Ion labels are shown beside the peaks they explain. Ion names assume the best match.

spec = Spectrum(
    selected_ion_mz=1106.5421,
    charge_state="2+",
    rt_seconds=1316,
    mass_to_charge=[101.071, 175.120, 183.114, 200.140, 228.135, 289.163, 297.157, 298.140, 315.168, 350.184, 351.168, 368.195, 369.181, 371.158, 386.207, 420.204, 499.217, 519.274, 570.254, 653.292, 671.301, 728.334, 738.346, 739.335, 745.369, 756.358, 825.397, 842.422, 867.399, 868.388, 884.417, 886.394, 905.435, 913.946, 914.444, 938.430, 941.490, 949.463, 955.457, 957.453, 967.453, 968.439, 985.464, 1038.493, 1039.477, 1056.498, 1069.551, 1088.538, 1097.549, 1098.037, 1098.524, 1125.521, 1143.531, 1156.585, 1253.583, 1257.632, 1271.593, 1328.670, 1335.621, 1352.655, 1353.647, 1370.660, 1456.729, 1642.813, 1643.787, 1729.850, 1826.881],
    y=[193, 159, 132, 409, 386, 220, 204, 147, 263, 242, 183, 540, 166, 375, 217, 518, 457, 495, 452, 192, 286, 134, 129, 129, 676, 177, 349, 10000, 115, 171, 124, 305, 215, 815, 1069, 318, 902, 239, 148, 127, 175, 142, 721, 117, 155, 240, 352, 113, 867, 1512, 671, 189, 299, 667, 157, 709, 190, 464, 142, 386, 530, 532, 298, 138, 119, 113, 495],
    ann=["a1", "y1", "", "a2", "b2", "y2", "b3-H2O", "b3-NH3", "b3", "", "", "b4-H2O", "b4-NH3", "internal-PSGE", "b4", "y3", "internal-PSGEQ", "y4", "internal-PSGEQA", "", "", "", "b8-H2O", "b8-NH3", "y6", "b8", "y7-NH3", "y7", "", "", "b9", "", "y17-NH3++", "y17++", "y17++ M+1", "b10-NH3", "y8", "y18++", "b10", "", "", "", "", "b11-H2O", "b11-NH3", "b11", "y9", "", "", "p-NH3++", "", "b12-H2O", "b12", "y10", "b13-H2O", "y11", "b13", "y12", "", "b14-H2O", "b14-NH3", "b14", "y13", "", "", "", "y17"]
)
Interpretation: QVSAPSGEQATSQVPPEVMNR, probability 99%
Chemical formula: C91H150N28O34S
Monoisotopic mass: 2211.0590 Da
Share of listed intensity explained: 85%
Backbone bonds with an ion: 15 of 20
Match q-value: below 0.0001
Protein match: TPR domain protein (DVU_2579, Q728M4)
Precursor neutral mass: 2211.070 Da

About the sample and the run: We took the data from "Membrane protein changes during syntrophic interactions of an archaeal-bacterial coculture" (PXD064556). The study's record names Nitratidesulfovibrio vulgaris str. Hildenborough and Methanococcus maripaludis S2. Stationary-phase cells pelleted, washed, sonicated in Tris; 100 µg protein reduced, alkylated and trypsin-digested by protein aggregation capture; peptides analysed by EASY nanoLC1000 with Orbitrap Exploris 480 MS/MS, label-free. Conditions of this sample: material: whole cells; medium: CCMA medium, anaerobic, 37 °C; time: stationary phase. Proteins were subjected to digestion with trypsin. Which instrument and fragmentation? Orbitrap Exploris 480 and HCD.